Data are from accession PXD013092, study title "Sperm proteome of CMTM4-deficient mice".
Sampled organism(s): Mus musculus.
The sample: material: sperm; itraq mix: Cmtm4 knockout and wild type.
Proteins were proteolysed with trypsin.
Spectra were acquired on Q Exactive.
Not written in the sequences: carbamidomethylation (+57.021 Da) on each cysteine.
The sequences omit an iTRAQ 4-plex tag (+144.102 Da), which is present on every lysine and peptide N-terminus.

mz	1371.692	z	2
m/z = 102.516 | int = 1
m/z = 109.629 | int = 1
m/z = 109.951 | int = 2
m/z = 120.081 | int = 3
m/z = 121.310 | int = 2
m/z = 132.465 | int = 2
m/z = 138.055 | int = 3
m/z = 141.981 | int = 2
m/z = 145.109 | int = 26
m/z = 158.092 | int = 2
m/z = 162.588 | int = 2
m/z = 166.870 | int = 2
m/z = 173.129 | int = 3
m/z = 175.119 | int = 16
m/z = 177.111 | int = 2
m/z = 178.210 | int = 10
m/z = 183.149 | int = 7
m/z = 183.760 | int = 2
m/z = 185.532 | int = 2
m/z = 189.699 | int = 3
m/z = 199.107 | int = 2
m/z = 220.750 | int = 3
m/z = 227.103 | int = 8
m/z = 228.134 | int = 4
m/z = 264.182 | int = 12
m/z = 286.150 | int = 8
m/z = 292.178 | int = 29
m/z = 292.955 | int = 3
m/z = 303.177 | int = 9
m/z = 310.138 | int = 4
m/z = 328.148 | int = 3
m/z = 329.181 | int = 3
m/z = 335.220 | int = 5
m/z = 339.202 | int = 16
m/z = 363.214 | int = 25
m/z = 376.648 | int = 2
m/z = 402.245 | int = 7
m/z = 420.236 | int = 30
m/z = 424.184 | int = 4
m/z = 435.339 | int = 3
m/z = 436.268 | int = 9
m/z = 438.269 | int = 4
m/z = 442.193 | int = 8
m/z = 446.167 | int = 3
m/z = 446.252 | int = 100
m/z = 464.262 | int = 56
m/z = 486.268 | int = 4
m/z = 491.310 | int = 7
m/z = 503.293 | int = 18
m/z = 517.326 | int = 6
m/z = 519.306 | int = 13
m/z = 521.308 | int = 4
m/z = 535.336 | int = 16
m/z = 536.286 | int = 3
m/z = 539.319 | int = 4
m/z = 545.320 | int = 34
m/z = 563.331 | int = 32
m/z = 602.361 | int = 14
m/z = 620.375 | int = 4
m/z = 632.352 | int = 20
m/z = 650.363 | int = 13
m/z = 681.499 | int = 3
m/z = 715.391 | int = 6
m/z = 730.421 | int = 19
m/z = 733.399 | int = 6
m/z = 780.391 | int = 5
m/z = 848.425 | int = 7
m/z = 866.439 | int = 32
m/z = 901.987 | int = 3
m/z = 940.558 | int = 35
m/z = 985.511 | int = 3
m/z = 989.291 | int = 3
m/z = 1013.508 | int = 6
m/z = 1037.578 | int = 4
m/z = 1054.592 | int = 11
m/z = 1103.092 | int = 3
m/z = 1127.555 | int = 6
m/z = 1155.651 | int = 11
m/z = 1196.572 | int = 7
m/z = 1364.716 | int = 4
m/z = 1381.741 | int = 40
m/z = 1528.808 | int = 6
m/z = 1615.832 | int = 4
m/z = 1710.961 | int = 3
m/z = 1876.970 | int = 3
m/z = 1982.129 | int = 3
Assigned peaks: y1 +R at 175.119, y2 +Q at 303.177, y3 +V at 402.245, y4 +T at 503.293, y5 +V at 602.361, y6 +Q at 730.421, y8 +PI at 940.558, y9 +N at 1054.592, y10 +T at 1155.651, y12 +PE at 1381.741, y13 +F at 1528.808, y14 +S at 1615.832, y16 +FN at 1876.970, b1 +F at 292.178, b2 +A at 363.214, b3 +T at 464.262, b4 +V at 563.331, b5 +S at 650.363, b7 +TD at 866.439, b8 +F at 1013.508, b9 +N at 1127.555, y1-NH3 at 158.092, y2-NH3 at 286.150, y4-NH3 at 486.268, y9-NH3 at 1037.578, y12-NH3 at 1364.716, b3-H2O at 446.252, b4-H2O at 545.320, b5-H2O at 632.352, b6-H2O at 733.399, b7-H2O at 848.425, b10-H2O at 1196.572, a1 at 264.182, a2 at 335.220, a3 at 436.268, a4 at 535.336, a8 at 985.511, int(PE-CO) at 199.107, int(PE) at 227.103, int(QV) at 228.134, int(PET-H2O) at 310.138, int(PET) at 328.148, int(QVT) at 329.181, int(PIQ) at 339.202, int(PIQV) at 438.269, int(PETN) at 442.193, int(PIQVT) at 539.319, immonium F at 120.081, intact tag at 145.109
Interpretation: FATVSTDFNSFPETNPIQVTVQR (99%)
Modifications: only the fixed ones | Elemental formula: C120[13C]3H188N31[15N]O39 | Intensity explained: 82% | Backbone bonds with an ion: 19 of 22 | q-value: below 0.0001 | Protein match: Fibronectin type III domain-containing protein 8 (Fndc8, Q9D2H8) | Residues: 272-294